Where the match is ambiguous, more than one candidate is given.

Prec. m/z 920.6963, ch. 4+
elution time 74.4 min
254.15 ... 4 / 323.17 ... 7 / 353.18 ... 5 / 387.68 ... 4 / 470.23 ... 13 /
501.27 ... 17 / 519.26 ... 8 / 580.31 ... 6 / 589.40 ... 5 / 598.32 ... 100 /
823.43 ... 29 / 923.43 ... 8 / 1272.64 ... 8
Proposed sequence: no confident match

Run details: The sample analysed here came from Homo sapiens. The sample: material: skin, inner arm (sun-protected); extract: insoluble ECM fraction (CNBr digest). The peptides come from proteins digested with trypsin. Instrument = LTQ Orbitrap Velos.